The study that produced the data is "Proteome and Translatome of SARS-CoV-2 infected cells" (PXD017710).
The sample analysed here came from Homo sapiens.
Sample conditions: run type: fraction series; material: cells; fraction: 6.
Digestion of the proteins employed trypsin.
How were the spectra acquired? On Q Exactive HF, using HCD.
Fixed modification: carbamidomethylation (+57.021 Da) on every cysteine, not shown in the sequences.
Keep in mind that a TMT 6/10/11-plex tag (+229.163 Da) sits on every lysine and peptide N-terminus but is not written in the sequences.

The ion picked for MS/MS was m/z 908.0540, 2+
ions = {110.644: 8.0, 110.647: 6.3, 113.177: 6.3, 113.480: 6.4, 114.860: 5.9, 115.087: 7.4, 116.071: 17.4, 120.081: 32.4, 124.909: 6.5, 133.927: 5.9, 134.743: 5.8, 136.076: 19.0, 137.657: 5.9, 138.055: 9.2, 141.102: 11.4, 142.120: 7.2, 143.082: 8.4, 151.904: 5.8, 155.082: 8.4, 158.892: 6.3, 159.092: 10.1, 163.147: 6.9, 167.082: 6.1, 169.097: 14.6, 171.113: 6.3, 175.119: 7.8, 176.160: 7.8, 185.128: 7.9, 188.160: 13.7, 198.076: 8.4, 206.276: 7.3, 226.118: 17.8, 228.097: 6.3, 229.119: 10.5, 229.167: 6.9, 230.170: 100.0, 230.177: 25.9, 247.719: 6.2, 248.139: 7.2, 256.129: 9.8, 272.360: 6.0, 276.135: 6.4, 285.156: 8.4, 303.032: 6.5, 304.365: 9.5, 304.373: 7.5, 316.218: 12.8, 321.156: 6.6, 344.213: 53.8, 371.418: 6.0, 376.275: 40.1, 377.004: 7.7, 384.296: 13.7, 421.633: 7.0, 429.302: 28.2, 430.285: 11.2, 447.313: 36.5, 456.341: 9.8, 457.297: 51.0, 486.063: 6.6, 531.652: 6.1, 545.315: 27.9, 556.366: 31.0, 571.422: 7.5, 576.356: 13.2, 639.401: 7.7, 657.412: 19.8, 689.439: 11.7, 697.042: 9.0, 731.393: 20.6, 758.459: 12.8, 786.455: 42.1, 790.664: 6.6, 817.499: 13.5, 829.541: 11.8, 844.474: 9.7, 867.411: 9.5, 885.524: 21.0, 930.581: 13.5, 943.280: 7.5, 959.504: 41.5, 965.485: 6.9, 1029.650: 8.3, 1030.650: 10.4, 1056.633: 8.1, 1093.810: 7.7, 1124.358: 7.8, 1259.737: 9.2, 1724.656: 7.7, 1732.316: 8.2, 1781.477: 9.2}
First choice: NLVTEVLGALEAK - high, 99%
Modified residues: only the fixed ones | Elemental formula: C76[13C]8H145N17[15N]2O24 | Monoisotopic mass: 1814.0919 Da | Precursor mass error: +0.9 ppm | Intensity explained: 44% | Bond coverage: 11 of 12 | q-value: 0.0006 | Protein: Receptor expression-enhancing protein 6 (REEP6, Q96HR9) | Taxon: Homo sapiens | Precursor neutral mass: 1814.093 Da
Fragment assignments: y1+ (376.28), y2+ (447.31), y3+ (576.36), y4+ (689.44), y6+ (817.50), y7+ (930.58), y8+ (1029.65), y10+ (1259.74), b1+ (344.21), b2+ (457.30), b3+ (556.37), b4+ (657.41), b5+ (786.46), b6+ (885.52), y2-NH3+ (430.29), b4-H2O+ (639.40), a1+ (316.22), a2+ (429.30), a5+ (758.46), cleaved tag (230.17), y8+ iso1 (1030.65)